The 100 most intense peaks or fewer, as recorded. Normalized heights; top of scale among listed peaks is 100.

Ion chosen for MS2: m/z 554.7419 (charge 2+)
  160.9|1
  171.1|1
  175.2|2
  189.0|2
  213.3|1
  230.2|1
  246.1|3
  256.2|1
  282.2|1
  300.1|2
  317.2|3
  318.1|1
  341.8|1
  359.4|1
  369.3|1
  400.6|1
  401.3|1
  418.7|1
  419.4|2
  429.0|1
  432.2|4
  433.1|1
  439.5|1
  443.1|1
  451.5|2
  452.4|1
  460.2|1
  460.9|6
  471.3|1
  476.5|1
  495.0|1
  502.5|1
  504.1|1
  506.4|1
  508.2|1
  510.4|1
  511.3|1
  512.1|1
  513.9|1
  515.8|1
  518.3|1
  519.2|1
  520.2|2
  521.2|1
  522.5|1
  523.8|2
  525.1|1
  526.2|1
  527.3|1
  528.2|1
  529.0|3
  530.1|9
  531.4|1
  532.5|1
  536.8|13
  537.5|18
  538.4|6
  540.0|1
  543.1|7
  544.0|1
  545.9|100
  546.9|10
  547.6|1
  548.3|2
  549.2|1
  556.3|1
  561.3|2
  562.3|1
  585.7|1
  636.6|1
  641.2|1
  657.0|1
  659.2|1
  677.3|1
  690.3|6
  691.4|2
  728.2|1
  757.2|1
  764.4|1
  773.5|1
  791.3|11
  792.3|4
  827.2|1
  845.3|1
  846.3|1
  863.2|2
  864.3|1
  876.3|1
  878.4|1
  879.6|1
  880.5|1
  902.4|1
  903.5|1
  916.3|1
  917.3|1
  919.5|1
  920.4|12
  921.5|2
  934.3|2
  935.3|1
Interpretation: STQ[+0.9840]TEEDAAR
Chance of being right: 0.99
Chemical formula: C42H69N13O22
Intensity explained: 56%
Protein match: Oligopeptide transport system substrate-binding protein (SAMN02745229_00303, A0A1M5QH46)
Protein positions: 502-511
Organism: Butyrivibrio fibrisolvens
Measured neutral mass: 1107.469 Da
Residues the ladder does not order: S1-T2
Ion assignments: 545.9: precursor-H2O++; 920.4: y8; 791.3: y7; 460.9: y8++; 690.3: y6; 792.3: b7; 432.2: y4; 317.2: y3; 246.1: y2; 561.3: y5; 921.5: y8 isotope; 175.2: y1; 691.4: y6 isotope; 562.3: y5 isotope; 433.1: y4 isotope

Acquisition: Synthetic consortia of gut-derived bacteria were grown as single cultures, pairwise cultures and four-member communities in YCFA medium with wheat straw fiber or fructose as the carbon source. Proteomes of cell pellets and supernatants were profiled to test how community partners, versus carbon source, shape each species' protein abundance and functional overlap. Cell pellets sonicated, proteins separated by SDS-PAGE with in-gel digestion, or S-Trap plus basic pH reversed-phase fractionation for pairwise pellets; supernatants enriched with StrataClean beads then gel. C18 nanoLC, CID data-dependent MS/MS on LTQ Orbitrap, Velos Pro or Elite. Experimental condition: medium: YCFA medium. The sample was digested using trypsin. The method of fragmentation was CID. Fragment masses are of low resolution, good to about 0.5 m/z.